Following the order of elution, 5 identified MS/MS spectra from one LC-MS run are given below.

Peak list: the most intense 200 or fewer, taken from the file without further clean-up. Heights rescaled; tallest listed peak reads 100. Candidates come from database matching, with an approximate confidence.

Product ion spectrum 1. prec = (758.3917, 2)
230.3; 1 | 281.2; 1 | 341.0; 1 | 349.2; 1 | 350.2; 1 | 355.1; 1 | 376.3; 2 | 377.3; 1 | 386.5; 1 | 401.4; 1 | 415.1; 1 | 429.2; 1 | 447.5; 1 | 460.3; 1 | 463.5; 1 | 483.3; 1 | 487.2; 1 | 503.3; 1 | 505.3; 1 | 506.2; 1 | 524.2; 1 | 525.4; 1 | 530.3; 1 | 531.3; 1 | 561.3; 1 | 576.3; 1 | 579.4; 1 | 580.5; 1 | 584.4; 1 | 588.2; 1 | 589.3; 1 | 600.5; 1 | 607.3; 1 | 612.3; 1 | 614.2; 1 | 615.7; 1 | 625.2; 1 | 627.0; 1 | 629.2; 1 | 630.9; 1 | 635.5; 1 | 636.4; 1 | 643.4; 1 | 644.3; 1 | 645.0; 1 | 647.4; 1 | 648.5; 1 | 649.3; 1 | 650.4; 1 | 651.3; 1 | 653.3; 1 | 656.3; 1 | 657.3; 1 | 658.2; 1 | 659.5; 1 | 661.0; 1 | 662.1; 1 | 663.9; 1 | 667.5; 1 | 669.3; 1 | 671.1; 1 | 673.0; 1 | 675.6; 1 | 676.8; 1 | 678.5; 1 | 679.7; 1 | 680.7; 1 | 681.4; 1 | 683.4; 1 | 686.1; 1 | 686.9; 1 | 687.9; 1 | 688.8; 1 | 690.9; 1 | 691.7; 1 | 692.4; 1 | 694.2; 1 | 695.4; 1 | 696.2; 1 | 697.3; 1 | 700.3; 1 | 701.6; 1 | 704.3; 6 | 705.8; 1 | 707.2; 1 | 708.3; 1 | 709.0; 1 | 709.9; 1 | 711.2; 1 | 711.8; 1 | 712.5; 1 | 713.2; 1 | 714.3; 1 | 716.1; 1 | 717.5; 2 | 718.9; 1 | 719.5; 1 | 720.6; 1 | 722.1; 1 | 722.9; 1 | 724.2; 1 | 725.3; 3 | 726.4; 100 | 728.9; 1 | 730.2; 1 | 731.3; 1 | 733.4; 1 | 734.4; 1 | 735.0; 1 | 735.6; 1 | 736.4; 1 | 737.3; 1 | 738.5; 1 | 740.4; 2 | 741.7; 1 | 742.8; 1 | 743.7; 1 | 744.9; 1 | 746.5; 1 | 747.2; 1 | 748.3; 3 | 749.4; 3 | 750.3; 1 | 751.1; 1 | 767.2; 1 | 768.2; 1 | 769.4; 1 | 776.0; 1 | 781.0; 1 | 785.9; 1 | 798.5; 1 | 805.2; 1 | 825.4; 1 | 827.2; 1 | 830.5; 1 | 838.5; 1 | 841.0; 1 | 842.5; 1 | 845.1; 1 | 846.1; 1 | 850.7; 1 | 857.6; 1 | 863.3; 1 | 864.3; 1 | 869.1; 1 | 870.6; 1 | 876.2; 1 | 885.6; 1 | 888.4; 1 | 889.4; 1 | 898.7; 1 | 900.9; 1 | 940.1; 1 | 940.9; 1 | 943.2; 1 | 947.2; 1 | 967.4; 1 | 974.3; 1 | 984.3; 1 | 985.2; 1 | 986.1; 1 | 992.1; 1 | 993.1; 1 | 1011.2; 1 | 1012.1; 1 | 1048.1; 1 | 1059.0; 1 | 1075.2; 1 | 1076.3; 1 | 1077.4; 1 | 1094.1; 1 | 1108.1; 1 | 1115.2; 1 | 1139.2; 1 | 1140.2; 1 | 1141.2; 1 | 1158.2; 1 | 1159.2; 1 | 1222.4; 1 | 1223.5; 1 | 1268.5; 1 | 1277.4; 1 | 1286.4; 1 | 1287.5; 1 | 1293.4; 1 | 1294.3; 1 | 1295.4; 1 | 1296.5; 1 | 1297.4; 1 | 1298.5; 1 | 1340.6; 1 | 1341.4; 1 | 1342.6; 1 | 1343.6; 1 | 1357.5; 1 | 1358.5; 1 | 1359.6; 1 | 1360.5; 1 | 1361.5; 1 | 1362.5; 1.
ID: (+229.16)-FM(+15.99)EDTAAEK(+229.16), probability 90%
Bond coverage: 2 of 8
Ion assignments: y1 376.3; y5 748.3

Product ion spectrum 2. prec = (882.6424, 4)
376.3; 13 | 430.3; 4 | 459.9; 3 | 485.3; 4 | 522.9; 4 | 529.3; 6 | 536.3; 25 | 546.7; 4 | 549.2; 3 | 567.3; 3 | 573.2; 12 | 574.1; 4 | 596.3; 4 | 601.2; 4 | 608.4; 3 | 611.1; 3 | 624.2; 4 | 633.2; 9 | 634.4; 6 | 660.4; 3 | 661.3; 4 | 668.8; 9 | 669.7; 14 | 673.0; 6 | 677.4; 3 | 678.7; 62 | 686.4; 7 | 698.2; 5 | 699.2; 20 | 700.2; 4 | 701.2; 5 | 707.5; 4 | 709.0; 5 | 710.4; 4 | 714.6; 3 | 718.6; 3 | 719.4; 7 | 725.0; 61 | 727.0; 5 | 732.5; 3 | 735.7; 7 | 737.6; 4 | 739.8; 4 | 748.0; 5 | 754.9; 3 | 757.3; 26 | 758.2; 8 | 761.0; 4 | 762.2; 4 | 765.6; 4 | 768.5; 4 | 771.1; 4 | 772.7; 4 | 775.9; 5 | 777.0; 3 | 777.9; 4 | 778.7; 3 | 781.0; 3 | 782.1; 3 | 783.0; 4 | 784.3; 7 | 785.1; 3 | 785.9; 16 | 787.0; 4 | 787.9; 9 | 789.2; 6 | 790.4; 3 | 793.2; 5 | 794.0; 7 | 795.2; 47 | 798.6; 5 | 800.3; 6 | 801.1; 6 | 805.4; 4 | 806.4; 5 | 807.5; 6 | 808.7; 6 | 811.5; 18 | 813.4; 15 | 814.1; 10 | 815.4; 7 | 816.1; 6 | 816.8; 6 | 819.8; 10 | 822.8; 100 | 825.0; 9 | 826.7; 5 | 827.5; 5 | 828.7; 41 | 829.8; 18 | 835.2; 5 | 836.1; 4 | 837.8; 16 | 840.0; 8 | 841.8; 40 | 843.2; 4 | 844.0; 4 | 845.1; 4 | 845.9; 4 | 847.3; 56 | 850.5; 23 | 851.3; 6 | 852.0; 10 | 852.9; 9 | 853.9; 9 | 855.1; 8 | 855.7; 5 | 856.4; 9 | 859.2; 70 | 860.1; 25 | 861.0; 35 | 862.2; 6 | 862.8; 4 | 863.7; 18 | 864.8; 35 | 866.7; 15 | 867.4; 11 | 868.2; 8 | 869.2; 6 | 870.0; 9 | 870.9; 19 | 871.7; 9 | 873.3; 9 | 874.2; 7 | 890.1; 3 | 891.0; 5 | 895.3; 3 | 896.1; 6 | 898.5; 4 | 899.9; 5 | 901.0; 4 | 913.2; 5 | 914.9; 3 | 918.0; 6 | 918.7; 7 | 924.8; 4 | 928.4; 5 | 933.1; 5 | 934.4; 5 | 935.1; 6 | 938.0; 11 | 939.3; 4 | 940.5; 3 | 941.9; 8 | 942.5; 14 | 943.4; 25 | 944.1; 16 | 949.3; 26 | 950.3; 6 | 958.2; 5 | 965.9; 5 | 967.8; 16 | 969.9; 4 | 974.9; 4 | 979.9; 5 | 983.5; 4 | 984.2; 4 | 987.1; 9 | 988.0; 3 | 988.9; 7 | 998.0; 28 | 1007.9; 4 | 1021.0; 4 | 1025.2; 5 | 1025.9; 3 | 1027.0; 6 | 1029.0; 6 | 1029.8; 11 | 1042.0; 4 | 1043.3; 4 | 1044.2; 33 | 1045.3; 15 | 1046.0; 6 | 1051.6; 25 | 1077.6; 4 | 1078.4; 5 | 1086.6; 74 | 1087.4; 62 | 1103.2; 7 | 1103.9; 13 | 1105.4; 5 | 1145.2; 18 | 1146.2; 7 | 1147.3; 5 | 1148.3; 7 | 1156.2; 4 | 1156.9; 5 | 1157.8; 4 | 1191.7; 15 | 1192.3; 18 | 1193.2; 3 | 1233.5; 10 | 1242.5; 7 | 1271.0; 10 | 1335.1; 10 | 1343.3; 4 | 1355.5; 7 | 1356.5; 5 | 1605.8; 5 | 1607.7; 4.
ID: (+229.16)-C(+57.02)RPC(+57.02)DC(+57.02)HEAGTAPGVC(+57.02)DPLTGQC(+57.02)YC(+57.02)K(+229.16), probability 99%
Bond coverage: 12 of 25
Ion assignments: y1 376.3; y2 536.3; y3 699.2; y4 859.2; y5 987.1; y6 1044.2; y7 1145.2; y7(2+) 573.2; y9 1355.5; y9(2+) 678.7; y14(2+) 942.5; b12(2+) 822.8; b15(2+) 949.3; b15(3+) 633.2; b16(2+) 1029.8; b17(2+) 1086.6; b17(3+) 725.0; b18(3+) 757.3; b19(2+) 1192.3; b19(3+) 795.2; b20(3+) 828.7; b21(2+) 1271.0; b22(2+) 1335.1; b24(3+) 998.0; b25(3+) 1051.6; b20-H2O(2+) 1233.5; y3 M+1 700.2; y4 M+1 860.1; y5 M+1 988.0; y6 M+1 1045.3; y7 M+1 1146.2; y9 M+1 1356.5

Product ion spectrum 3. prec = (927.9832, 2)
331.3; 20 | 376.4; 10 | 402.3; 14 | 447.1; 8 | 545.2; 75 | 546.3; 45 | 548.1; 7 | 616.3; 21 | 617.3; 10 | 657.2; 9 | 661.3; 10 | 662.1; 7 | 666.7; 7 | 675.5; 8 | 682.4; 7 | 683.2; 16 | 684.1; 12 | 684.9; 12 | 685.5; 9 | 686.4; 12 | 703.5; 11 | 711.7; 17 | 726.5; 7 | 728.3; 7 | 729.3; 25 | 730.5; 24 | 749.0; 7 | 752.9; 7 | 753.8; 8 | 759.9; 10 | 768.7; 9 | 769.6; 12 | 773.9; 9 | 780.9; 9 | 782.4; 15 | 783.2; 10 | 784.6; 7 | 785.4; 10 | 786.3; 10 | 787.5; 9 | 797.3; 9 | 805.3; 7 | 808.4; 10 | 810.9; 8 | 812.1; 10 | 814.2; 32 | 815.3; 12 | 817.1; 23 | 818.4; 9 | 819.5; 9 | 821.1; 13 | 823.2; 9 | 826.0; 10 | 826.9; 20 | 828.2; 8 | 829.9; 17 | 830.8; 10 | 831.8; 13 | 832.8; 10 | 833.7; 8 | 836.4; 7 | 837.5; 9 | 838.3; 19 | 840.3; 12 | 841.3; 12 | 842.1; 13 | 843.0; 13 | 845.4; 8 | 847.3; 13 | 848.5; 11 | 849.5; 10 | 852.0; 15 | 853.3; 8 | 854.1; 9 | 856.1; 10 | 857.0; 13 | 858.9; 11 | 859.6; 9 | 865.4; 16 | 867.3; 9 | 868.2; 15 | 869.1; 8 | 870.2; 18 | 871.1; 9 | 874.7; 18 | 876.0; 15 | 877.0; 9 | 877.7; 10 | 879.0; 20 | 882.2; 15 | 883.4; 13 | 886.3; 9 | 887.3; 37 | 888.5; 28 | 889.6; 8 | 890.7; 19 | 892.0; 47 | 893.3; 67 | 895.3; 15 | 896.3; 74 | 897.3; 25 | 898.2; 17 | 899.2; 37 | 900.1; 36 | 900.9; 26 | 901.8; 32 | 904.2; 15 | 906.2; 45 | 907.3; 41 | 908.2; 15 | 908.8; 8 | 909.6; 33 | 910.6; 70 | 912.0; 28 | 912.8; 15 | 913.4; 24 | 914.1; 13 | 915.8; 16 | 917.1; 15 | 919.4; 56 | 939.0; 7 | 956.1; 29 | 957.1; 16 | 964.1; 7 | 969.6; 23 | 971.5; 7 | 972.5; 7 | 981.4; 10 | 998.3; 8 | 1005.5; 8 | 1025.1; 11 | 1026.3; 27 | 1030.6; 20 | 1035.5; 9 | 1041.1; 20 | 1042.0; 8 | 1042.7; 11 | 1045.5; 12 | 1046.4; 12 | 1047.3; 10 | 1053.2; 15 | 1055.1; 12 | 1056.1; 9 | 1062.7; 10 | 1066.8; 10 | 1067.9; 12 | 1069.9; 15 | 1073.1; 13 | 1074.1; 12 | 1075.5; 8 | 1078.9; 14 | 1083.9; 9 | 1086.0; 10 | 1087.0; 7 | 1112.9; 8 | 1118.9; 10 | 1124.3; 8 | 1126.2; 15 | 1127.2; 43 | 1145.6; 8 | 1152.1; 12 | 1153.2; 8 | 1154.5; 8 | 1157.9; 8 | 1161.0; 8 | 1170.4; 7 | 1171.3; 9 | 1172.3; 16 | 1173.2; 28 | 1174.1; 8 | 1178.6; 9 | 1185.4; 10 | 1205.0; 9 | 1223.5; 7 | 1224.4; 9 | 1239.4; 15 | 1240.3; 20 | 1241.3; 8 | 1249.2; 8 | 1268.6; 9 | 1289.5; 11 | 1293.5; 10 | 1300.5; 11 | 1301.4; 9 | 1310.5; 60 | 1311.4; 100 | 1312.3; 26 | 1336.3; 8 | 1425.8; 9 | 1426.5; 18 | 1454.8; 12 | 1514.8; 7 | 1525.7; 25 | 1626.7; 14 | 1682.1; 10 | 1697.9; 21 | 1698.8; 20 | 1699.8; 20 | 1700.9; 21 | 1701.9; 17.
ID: (+229.16)-TVDALTGWVGSSNYR, probability 90%
Bond coverage: 7 of 14
Ion assignments: y6 683.2; y7 782.4; y11 1239.4; y12 1310.5; b1 331.3; b3 545.2; b4 616.3; b5 729.3; b7 887.3; b9-H2O 1154.5; a2 402.3; b4 M+1 617.3; y7 M+1 783.2

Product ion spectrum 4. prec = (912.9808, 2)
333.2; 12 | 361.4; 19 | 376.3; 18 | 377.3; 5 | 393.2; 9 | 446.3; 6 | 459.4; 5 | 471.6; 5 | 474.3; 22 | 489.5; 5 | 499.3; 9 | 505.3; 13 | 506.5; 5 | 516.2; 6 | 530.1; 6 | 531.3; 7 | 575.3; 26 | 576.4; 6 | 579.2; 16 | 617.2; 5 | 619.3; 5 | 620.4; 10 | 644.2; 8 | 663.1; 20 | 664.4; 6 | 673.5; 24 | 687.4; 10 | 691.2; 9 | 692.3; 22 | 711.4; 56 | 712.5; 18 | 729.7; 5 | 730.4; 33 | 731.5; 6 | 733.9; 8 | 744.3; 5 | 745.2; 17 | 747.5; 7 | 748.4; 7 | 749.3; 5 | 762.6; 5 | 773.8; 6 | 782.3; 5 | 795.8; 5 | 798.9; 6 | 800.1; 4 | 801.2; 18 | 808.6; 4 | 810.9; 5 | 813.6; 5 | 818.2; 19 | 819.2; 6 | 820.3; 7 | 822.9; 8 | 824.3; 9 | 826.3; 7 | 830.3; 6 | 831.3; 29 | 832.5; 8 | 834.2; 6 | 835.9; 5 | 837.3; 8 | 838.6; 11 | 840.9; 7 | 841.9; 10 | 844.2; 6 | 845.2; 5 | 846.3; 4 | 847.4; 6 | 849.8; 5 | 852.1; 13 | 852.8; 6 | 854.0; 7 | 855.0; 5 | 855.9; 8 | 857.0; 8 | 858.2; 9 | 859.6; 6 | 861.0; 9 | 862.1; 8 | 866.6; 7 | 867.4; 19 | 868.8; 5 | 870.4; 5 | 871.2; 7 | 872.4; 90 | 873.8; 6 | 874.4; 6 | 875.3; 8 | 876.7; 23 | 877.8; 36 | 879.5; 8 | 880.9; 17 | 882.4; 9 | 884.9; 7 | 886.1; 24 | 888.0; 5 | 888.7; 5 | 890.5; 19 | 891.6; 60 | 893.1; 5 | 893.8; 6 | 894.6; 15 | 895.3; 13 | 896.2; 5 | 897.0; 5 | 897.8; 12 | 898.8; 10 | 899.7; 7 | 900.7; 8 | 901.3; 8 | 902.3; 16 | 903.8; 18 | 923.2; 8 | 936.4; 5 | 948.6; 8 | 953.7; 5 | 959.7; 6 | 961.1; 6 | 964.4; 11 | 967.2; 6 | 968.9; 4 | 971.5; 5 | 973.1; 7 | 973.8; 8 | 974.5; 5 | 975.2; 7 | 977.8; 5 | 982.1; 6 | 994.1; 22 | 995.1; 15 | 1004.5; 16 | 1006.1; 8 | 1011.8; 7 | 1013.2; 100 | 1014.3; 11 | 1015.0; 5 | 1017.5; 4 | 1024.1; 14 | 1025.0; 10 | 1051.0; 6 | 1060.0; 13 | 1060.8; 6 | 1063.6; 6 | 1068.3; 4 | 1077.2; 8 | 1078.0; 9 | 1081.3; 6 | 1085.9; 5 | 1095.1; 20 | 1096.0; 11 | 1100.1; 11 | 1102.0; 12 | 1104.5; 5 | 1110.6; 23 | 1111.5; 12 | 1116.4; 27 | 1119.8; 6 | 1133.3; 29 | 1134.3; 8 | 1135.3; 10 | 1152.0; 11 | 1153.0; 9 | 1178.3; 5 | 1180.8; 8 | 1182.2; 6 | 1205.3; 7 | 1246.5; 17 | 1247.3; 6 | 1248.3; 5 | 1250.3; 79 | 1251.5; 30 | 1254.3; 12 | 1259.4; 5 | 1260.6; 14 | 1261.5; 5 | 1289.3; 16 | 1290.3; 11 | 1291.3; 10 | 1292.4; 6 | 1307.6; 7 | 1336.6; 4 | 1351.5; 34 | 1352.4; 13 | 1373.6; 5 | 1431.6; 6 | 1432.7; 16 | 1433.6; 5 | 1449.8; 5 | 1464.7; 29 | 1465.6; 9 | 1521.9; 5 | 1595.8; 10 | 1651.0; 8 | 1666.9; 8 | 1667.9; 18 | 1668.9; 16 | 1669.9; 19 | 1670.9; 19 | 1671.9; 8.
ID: (+229.16)-MITPEYLQSVC(+57.02)VR, probability 99%
Bond coverage: 7 of 12
Ion assignments: y5 620.4; y6 748.4; y10 1250.3; y11 1351.5; y12 1464.7; b2 474.3; b3 575.3; b5 801.2; b6 964.4; y4-NH3 516.2; b10-H2O 1373.6; a1 333.2; a2 446.3; p-H2O(2+) 903.8; b3 M+1 576.4; y10 M+1 1251.5; y11 M+1 1352.4; y12 M+1 1465.6

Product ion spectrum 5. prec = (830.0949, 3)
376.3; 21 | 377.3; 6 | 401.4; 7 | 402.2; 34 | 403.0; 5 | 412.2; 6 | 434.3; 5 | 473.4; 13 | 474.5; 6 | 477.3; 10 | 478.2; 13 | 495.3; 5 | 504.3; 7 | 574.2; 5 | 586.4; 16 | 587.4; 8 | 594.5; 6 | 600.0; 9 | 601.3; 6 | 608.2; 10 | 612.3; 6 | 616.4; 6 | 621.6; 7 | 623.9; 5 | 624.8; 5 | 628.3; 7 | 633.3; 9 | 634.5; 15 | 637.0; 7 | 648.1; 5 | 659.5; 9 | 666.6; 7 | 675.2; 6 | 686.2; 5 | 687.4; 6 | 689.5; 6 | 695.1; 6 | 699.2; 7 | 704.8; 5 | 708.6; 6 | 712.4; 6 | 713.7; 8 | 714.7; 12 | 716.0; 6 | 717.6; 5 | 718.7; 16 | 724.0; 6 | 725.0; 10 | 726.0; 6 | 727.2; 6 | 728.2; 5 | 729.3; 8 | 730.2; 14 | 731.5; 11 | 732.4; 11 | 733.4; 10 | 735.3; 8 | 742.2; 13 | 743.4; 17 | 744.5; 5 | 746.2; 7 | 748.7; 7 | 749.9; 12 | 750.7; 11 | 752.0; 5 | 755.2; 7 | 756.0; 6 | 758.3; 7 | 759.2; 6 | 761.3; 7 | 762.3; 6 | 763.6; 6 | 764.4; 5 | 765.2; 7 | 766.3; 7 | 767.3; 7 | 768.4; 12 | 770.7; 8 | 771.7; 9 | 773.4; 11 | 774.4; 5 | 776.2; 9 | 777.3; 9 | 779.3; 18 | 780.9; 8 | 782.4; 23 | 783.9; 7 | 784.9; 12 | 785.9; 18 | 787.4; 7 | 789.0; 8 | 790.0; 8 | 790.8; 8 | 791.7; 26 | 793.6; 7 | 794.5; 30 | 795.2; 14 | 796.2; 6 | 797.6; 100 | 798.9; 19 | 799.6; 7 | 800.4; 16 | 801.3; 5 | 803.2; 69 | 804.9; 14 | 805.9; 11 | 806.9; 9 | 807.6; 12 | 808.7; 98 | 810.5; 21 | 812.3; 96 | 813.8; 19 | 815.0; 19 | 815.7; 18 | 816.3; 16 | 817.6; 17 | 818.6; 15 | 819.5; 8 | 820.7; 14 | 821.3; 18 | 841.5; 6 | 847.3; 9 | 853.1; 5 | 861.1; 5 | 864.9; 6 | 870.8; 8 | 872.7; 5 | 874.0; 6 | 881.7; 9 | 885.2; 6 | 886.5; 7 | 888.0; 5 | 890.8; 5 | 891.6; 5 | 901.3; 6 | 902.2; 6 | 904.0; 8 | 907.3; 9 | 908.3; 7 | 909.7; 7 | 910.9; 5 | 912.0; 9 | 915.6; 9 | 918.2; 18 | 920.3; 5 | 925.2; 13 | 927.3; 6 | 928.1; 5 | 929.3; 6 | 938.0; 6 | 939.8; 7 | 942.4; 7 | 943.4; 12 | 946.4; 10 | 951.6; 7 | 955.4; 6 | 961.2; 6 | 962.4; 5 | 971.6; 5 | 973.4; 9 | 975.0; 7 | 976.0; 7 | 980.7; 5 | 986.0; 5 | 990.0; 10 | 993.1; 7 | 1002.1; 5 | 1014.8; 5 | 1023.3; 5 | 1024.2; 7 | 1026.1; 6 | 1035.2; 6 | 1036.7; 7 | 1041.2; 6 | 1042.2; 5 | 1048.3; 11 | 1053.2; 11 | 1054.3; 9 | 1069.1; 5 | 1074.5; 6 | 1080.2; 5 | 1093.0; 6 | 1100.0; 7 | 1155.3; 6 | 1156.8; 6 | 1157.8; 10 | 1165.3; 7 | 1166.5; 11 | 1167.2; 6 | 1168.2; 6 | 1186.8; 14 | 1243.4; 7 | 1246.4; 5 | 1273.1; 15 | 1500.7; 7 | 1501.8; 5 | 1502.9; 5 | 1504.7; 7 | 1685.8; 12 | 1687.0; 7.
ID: (+229.16)-K(+229.16)TDWPEGYQLSSAMNFR, probability 99%
Bond coverage: 5 of 16
Ion assignments: y7 812.3; y14 1685.8; b3 803.2; b3(2+) 402.2; b8(2+) 718.7; b9(2+) 782.4; b16(2+) 1157.8; y14 M+1 1687.0

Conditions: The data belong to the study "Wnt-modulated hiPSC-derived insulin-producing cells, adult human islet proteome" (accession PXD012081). The sample was sourced from Homo sapiens. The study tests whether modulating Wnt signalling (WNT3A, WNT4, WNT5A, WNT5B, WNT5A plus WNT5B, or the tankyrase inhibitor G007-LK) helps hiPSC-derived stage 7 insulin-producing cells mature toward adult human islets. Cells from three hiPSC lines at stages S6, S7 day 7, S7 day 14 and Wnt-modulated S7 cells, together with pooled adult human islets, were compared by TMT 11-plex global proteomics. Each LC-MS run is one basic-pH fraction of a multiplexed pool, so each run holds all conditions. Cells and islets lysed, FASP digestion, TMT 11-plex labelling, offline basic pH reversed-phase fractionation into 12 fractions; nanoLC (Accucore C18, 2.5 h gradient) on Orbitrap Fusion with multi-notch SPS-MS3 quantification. The sample was digested using trypsin. MS2 spectra: CID, acquired on Orbitrap Fusion. MS2 resolution: low (0.5 m/z tolerance).